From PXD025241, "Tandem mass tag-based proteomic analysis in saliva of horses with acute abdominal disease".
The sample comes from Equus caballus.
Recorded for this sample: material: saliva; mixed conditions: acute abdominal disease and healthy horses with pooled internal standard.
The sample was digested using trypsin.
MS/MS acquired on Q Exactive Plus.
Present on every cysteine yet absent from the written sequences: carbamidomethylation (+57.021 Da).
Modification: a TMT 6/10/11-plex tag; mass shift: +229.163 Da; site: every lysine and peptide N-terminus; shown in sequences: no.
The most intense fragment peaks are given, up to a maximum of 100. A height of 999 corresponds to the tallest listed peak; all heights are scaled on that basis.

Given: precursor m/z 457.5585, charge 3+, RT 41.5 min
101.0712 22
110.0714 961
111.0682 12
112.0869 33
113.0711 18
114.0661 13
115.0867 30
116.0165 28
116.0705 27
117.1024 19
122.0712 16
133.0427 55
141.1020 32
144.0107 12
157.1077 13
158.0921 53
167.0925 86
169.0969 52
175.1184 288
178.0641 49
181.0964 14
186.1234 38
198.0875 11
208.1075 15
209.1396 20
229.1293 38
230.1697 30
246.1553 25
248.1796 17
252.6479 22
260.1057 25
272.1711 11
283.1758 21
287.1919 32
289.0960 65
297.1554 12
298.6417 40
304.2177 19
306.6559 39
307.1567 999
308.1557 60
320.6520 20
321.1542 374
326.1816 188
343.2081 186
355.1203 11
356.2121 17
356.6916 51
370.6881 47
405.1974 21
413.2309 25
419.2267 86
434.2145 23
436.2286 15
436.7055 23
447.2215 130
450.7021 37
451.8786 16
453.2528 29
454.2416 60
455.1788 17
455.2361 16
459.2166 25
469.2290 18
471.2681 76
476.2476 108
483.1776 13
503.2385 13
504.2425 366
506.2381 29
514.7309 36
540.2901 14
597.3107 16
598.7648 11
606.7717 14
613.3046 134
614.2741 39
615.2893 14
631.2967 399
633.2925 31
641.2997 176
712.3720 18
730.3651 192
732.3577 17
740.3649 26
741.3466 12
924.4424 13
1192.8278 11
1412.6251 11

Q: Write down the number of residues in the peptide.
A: Length: 10 residues.

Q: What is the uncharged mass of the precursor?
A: A neutral mass of 1369.654 Da follows from (m/z − 1.00728) × 3.

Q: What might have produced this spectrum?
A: GCGHVCQPAR, 99%

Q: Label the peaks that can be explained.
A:
m/z 101.0712: Q immonium
m/z 110.0714: H immonium
m/z 112.0869: R-NH3 immonium
m/z 133.0427: C(cam) immonium
m/z 141.1020: internal PA-CO
m/z 157.1077: y1-H2O
m/z 158.0921: y1-NH3
m/z 169.0969: internal PA
m/z 175.1184: y1
m/z 229.1293: y2-NH3
m/z 230.1697: whole tag
m/z 246.1553: y2
m/z 260.1057: internal VC
m/z 287.1919: b1
m/z 289.0960: internal CQ
m/z 297.1554: internal QPA
m/z 321.1542: b4²⁺
m/z 326.1816: y3-NH3
m/z 343.2081: y3
m/z 355.1203: internal CGH
m/z 370.6881: b5²⁺
m/z 419.2267: a2
m/z 434.2145: y7²⁺
m/z 447.2215: b2
m/z 450.7021: b6²⁺
m/z 451.8786: parent-NH3³⁺
m/z 453.2528: y4-H2O
m/z 454.2416: y4-NH3
m/z 471.2681: y4
m/z 476.2476: a3
m/z 504.2425: b3
m/z 514.7309: b7²⁺
m/z 613.3046: a4
m/z 614.2741: y5-NH3
m/z 631.2967: y5
m/z 641.2997: b4
m/z 712.3720: a5
m/z 730.3651: y6
m/z 740.3649: b5
m/z 924.4424: y8

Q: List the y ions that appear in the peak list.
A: y1, y2, y3, y4, y5, y6, y7 and y8.

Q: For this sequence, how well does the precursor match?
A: The mass error is -0.7 ppm, as the calculated m/z is 457.5588.